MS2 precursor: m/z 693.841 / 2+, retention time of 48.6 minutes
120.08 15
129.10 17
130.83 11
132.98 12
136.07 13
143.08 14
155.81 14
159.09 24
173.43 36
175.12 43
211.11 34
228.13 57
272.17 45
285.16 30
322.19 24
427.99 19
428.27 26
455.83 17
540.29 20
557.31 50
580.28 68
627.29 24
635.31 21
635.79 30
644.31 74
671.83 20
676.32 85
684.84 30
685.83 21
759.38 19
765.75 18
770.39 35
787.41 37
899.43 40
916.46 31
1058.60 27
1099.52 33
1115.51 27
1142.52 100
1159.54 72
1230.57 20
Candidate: VQGWETEERPR [99%]
Elemental formula: C59H91N19O20; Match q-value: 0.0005; From protein: Peroxiredoxin-4 (PRDX4, Q13162); Residues: 35-45; Species: Homo sapiens; Neutral mass: 1385.667 Da; Peptide ends: one end was not made by the enzyme; Order taken from the database: T6-E7
Matched peaks:
y1: 175.12
y2: 272.17
y3: 428.27
y4: 557.31
y6: 787.41
y7: 916.46
y9: 1159.54
y9++: 580.28
y10++: 644.31
b2: 228.13
b3: 285.16
b9: 1115.51
y4-NH3: 540.29
y6-NH3: 770.39
y7-NH3: 899.43
y9-NH3: 1142.52
y10-H2O++: 635.31
y10-NH3++: 635.79
b2-NH3: 211.11
p-H2O++: 684.84
immonium W: 159.09

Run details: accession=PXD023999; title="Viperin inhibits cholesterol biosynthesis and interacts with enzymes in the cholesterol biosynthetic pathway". The sample material stems from Homo sapiens. Digestion of the proteins employed trypsin. Instrument = Orbitrap Fusion; fragmentation = HCD.